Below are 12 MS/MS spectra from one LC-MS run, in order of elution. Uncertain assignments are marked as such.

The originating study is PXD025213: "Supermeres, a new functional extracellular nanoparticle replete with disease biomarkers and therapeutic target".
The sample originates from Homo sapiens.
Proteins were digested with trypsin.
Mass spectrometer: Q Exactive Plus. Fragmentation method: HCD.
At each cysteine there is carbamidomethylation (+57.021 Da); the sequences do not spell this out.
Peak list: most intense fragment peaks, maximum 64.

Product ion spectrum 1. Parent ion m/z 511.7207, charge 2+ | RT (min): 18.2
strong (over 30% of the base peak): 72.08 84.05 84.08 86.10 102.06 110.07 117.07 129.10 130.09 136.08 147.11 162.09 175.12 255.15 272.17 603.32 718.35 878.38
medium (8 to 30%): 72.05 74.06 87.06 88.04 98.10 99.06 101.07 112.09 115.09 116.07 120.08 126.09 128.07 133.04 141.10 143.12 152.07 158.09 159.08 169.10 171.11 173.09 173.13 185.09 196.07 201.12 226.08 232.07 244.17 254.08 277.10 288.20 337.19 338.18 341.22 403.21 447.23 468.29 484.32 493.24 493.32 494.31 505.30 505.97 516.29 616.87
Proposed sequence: (ac)-M(ox)DDSINNR, fair, 70%
Neutral mass: 1021.427 Da
Assigned peaks:
86.10,immonium L/I
87.06,immonium N
88.04,immonium D
112.09,immonium R-NH3
158.09,y1-NH3
175.12,y1
403.21,y3
516.29,y4
603.32,y5
718.35,y6

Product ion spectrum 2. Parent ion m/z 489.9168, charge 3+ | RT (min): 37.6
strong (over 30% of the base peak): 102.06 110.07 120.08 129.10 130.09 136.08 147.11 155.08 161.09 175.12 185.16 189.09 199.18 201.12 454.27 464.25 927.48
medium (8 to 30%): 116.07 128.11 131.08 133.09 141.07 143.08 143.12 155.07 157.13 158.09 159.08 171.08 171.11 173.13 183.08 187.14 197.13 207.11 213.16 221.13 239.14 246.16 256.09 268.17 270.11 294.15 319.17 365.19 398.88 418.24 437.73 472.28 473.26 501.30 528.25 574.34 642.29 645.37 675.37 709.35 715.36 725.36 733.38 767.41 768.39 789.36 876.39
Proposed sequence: ASDPGLPAEEPKEK, fair, 80%
Neutral mass: 1466.729 Da
Assigned peaks:
102.06,immonium E
129.10,y1-H2O
130.09,y1-NH3
131.08,a2
141.07,b2-H2O
147.11,y1
159.08,b2
256.09,b3-H2O
398.88,y11+++
464.25,y8++
501.30,y4
709.35,b8
927.48,y8
Probably mixed in: TSFNYAM(ox)K, charge 2, m/z 489.23; its peaks: b2 189.09, y2 294.15, y3 365.19, y4 528.25, y5 642.29, y6 789.36, y7 876.39

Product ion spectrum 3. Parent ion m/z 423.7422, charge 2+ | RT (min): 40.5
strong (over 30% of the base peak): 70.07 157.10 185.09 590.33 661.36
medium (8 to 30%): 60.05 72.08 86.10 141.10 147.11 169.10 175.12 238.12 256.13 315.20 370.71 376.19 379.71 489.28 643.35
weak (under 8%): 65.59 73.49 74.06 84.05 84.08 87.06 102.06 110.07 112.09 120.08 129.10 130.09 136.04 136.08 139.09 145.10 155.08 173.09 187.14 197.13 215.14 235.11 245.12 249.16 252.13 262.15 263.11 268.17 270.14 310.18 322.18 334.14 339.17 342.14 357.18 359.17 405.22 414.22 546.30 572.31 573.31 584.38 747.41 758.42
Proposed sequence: none found
Neutral mass: 845.470 Da

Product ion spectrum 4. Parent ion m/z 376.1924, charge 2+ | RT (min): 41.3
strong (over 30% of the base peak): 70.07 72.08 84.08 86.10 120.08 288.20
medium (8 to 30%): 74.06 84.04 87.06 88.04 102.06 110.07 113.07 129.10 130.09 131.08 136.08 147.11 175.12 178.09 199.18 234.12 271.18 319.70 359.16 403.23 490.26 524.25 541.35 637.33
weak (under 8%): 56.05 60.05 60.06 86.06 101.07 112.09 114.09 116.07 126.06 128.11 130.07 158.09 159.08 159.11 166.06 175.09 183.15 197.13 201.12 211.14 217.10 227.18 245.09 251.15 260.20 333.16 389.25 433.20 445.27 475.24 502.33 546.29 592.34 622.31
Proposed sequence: unknown
Neutral mass: 750.370 Da

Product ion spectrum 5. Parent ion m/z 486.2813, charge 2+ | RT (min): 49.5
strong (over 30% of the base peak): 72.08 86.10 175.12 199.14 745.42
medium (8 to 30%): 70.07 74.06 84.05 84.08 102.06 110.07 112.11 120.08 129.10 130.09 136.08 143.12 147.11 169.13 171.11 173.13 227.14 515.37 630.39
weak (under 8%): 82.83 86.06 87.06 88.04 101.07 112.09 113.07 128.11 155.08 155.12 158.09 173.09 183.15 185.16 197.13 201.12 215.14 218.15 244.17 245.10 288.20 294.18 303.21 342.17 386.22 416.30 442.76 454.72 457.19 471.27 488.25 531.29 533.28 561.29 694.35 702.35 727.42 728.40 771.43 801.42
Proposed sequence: no confident match
Neutral mass: 970.548 Da

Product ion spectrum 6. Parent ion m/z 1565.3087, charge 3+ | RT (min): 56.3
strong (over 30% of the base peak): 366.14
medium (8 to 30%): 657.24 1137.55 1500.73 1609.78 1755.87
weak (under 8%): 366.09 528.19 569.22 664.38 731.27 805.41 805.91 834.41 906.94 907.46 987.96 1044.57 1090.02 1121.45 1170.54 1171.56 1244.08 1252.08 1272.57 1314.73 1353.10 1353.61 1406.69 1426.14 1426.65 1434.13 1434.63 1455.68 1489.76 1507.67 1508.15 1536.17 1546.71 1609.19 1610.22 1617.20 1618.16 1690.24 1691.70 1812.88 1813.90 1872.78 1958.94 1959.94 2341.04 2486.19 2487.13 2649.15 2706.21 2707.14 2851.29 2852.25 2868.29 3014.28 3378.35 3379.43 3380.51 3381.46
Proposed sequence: no reliable match
Neutral mass: 4692.904 Da

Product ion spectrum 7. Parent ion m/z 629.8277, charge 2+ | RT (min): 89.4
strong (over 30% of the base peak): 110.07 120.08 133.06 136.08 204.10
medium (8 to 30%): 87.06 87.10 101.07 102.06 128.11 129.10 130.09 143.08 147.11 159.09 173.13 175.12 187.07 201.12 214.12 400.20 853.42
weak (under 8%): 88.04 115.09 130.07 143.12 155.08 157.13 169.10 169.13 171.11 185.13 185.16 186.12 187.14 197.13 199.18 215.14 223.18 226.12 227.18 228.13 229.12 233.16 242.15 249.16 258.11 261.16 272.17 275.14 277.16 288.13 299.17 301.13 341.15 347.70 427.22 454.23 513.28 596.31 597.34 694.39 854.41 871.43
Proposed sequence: none found
Neutral mass: 1257.641 Da

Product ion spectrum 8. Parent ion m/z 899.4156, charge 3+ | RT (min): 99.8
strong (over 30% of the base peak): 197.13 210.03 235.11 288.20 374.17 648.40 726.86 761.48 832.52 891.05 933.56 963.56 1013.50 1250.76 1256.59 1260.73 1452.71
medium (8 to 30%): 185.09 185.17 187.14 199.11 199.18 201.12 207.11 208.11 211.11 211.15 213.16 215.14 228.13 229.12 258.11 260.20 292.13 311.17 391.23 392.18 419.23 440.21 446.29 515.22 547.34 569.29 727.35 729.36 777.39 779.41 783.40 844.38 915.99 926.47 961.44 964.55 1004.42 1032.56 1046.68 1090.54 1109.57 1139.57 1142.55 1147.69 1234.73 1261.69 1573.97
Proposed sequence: no confident match
Neutral mass: 2695.225 Da

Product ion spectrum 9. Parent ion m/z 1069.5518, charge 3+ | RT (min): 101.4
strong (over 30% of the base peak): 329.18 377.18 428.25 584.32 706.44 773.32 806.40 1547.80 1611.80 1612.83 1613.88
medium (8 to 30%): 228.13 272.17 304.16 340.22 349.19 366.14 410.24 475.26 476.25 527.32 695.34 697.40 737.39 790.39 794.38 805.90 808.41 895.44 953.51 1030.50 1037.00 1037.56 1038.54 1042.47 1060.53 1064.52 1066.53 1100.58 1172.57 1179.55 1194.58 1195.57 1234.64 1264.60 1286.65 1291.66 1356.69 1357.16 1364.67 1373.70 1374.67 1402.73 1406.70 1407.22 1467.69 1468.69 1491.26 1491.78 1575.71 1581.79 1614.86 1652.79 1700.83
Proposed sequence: not identified
Neutral mass: 3205.634 Da

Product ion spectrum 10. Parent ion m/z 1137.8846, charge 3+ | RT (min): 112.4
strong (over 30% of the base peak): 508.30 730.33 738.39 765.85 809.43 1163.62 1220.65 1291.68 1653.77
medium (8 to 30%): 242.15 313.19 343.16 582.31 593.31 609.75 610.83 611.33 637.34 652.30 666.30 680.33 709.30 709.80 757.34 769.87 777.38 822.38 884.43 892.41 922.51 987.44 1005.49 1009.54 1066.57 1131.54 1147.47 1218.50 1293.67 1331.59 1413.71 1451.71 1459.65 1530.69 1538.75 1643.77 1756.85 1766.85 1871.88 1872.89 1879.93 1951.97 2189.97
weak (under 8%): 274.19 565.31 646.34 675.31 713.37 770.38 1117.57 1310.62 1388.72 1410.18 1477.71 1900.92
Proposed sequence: no peptide assigned
Neutral mass: 3410.632 Da

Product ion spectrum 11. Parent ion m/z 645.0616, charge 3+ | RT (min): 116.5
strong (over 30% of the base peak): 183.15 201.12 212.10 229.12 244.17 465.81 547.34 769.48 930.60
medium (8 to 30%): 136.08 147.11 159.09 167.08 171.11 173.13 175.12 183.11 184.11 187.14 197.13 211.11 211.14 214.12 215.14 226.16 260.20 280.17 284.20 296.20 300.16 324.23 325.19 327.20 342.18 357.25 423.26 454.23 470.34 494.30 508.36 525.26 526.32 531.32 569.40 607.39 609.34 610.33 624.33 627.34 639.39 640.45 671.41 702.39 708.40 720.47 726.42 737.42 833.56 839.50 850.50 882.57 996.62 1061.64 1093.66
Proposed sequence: not identified
Neutral mass: 1932.163 Da

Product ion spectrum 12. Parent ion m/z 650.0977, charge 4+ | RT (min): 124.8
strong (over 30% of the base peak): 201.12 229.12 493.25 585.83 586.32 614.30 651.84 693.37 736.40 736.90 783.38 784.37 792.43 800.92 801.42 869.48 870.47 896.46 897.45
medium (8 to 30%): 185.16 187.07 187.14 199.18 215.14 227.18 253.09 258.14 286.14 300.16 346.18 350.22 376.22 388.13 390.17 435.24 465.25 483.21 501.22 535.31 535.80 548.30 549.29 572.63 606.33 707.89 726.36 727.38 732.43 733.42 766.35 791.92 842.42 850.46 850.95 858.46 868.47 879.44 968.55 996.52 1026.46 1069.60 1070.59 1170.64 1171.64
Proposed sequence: not identified
Neutral mass: 2596.362 Da